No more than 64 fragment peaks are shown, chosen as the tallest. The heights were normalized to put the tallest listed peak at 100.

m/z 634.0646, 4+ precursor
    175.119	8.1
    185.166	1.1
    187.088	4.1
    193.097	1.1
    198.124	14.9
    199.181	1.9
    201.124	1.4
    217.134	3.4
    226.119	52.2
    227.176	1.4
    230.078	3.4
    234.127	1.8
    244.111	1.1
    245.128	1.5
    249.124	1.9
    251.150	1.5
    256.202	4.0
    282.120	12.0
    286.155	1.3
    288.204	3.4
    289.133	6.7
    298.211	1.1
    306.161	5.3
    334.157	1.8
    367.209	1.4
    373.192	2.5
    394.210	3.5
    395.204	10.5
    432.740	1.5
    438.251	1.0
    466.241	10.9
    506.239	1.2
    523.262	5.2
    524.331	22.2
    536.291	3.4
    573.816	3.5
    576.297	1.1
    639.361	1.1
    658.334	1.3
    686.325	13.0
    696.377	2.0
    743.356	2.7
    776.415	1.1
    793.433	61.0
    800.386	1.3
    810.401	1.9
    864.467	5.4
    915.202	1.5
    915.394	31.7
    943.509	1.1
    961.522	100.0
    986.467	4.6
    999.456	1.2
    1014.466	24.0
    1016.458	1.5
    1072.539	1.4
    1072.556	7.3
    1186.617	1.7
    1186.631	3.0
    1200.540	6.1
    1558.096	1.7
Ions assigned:
ion	m/z
y1	175.119
int(PQ-CO)	198.124
int(FP-CO)	217.134
int(PQ)	226.119
int(GGD)	230.078
int(FP)	245.128
int(HL)	251.150
b3	282.120
int(VW)	286.155
y2	288.204
int(WF-CO)	306.161
int(WF)	334.157
a4	367.209
int(PQPA)	394.210
b4	395.204
y8++	432.740
b5	466.241
int(PGDHV)	506.239
b6	523.262
y4	524.331
y10-H2O++	536.291
y5	639.361
a7	658.334
b7	686.325
y6	696.377
y7	793.433
y8	864.467
b10	915.394
y9-H2O	943.509
y9	961.522
a11	986.467
b11	1014.466
y10-NH3	1072.556
y11	1186.631
b12	1200.540
Top candidate: SGHLAGYGGDVWFPQPAPGDHVLR
Confidence: 99%
Chemical formula: C116H165N33O32; Calculated monoisotopic mass: 2532.2298 Da; Precursor error: -0.2 ppm; Bond coverage: 17 of 23; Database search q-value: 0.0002; Measured neutral mass: 2532.229 Da; Order not shown by the fragments: S1-H3, G8-D10, P14-Q15, H21-V22

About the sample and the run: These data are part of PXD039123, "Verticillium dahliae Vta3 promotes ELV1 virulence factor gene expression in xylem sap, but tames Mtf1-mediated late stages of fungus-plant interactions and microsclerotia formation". Organism of origin: Verticillium dahliae JR2. The sample: strain: JR2; material: mycelium; medium: potato dextrose medium; time: 5 days growth; extract: GFP-Trap pull-down eluate. Digestion protease: trypsin. Tandem mass spectra were obtained on Q Exactive HF. Where isotope peaks gave a fragment's charge, it was converted to its singly charged m/z.